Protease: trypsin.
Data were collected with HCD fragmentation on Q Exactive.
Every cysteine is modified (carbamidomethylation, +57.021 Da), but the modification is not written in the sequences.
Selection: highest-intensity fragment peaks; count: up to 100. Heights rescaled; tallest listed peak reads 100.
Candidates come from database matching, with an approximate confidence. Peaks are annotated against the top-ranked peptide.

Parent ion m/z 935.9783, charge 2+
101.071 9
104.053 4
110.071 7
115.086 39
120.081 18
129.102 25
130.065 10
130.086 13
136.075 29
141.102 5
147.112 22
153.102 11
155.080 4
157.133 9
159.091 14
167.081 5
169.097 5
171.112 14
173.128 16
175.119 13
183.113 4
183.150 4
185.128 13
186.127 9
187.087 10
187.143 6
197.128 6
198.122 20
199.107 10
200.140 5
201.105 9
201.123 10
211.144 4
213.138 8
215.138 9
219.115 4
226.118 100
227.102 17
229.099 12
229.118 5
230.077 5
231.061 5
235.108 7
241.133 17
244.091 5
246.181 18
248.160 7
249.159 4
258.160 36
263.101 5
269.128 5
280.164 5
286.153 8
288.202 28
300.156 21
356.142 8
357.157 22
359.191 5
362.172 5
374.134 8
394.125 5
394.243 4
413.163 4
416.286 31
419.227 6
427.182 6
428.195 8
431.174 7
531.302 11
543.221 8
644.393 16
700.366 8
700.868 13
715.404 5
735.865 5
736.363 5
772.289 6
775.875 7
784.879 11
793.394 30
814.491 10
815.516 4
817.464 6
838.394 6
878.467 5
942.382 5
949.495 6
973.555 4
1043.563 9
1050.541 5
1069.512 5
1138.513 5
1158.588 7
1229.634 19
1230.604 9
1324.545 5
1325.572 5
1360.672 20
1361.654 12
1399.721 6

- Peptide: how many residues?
  Residue count: 17.

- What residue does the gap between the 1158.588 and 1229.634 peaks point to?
  Measured gap 71.046 versus residue mass 71.037: a match to alanine (A).

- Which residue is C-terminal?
  K = lysine.

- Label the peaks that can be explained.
  147.112: y1 | 246.181: y2 | 416.286: y4 | 644.393: y6 | 814.491: y8 | 1043.563: y10 | 1158.588: y11 | 1229.634: y12 | 1360.672: y13 | 793.394: y15²⁺ | 286.153: b2 | 129.102: y1-H2O | 130.086: y1-NH3 | 735.865: y14-H2O²⁺ | 736.363: y14-NH3²⁺ | 784.879: y15-NH3²⁺ | 258.160: a2 | 357.157: int. PQM | 428.195: int. PQMA | 543.221: int. PQMAD | 101.071: immonium Q | 104.053: immonium M | 159.091: immonium W

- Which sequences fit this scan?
  WVPQMADNDAVLN(deam)GIVK
Certainty: 0.99

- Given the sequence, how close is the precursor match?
  The calculated value is m/z 935.9720, and the resulting error is +6.7 ppm.

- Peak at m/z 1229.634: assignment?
  m/z 1229.634 is identified as y12, representing the last 12 residues (ADNDAVLNGIVK), charge 1+.